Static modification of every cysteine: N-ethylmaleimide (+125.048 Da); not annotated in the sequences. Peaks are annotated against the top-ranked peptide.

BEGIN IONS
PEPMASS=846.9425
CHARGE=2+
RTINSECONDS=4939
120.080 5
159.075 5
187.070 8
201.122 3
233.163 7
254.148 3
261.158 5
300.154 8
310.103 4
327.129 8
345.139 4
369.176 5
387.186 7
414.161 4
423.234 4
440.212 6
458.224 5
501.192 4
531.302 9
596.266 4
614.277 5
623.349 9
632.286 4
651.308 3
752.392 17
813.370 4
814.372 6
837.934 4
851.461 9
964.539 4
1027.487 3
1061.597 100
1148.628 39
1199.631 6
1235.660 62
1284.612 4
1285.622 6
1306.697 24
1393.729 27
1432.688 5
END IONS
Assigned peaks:
423.234  y3 +FTR
623.349  y5 +SL
752.392  y6 +E
851.461  y7 +V
964.539  y8 +L
1061.597  y9 +P
531.302  y9++
1148.628  y10 +S
1235.660  y11 +S
1306.697  y12 +A
1393.729  y13 +S
187.070  b2 +GE
300.154  b3 +I
387.186  b4 +S
458.224  b5 +A
632.286  b7 +SS
369.176  b4-H2O
440.212  b5-H2O
614.277  b7-H2O
159.075  a2
837.934  p-H2O++
201.122  int IS
233.163  int LF-CO
261.158  int LF
120.080  imm. F
Putative IDs:
#1 GEISASSPLVESLFTR - 0.99
Modified residues: none
Molecular formula: C74H121N19O26

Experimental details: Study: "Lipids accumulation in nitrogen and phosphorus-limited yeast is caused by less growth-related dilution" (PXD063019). The study covers Yarrowia lipolytica and Rhodotorula toruloides. Conditions of this sample: strain: IFO0880; material: cells; method: label-free data-dependent acquisition, Orbitrap Fusion Lumos. Peptides were generated by digestion with trypsin. Fragment ions were generated by HCD.